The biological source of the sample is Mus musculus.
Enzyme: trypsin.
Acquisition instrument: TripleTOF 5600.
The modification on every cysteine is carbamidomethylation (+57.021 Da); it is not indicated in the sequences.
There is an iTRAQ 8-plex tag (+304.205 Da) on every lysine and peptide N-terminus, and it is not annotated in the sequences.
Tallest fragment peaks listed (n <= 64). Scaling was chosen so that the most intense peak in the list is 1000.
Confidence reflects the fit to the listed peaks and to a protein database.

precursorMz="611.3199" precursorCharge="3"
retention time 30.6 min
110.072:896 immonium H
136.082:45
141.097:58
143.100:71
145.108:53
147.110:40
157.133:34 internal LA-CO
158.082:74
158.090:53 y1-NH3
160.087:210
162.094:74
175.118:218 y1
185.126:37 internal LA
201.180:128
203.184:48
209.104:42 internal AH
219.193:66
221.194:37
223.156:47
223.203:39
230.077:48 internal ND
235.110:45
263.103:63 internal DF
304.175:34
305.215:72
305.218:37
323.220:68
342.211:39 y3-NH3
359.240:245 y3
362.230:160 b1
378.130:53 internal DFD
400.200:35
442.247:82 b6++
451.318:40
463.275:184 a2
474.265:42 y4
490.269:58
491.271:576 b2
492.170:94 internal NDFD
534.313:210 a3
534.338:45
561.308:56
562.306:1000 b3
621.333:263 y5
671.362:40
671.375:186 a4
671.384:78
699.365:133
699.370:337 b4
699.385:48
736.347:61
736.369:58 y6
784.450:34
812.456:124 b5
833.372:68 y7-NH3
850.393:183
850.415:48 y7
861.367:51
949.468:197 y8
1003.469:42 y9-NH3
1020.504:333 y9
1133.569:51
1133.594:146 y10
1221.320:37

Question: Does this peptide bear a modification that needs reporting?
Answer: No, there is none to report.

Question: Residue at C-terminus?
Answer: R (arginine).

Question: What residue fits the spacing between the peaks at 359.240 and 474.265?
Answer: It works out to 115.025, which fits aspartate (D) (residue mass 115.027).

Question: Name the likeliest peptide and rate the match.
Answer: {"GEAHLAVNDFDLAR": "secure, 99%"}

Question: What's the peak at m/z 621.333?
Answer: The ion y5 gives the peak at m/z 621.333; it corresponds to the last 5 residues (FDLAR), charge 1+.

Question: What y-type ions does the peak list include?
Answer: y1, y3, y4, y5, y6, y7, y8, y9 and y10.

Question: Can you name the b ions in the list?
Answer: b1, b2, b3, b4, b5 and b6.